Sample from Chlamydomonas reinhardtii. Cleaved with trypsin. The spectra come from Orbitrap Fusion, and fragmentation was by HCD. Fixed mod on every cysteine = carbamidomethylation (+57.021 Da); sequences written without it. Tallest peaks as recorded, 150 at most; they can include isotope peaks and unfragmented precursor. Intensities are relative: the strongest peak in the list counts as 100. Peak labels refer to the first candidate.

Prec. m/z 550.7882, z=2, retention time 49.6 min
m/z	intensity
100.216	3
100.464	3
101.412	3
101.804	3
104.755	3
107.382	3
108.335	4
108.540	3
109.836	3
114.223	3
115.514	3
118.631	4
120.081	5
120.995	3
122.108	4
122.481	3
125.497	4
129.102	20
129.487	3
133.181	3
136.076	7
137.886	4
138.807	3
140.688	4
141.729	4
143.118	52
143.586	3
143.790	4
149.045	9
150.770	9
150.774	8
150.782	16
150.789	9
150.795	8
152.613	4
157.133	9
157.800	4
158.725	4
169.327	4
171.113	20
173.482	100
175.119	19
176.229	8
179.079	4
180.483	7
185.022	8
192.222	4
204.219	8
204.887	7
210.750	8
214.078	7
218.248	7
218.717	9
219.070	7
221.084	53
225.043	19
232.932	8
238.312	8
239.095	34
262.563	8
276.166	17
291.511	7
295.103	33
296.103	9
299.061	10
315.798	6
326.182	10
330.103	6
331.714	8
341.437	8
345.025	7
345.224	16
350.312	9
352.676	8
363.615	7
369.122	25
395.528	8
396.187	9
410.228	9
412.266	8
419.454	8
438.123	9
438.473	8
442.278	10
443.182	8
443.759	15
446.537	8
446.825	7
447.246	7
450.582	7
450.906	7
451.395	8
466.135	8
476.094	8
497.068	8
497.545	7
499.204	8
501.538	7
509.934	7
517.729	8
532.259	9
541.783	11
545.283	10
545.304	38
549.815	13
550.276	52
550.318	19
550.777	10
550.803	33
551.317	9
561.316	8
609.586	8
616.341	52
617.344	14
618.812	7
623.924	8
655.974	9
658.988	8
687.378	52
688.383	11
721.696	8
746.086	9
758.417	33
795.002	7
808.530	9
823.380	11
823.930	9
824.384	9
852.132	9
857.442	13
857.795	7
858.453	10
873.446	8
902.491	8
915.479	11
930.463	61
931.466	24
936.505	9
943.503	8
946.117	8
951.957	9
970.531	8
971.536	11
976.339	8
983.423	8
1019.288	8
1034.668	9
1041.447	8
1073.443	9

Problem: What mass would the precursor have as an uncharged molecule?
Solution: The expression (m/z − 1.00728) × 2 evaluates to 1099.562 Da.

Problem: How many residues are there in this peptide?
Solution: A total of 12 residues.

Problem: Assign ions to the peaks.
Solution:
143.118: a2
171.113: b2
175.119: y1
345.224: y3
396.187: b5-H2O
541.783: p-H2O++
545.304: y5
616.341: y6
617.344: y6 isotope
687.378: y7
688.383: y7 isotope
758.417: y8
873.446: y9
930.463: y10
931.466: y10 isotope

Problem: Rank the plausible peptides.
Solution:
1) GLGDAAAAEAVR - 99%

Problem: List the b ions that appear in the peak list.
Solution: b2.

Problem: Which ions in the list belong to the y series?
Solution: y1, y3, y5, y6, y7, y8, y9 and y10.

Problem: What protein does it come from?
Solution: NAD(P)-binding domain-containing protein (CHLRE_02g095133v5, A0A2K3E1Q4), residues 207 to 218.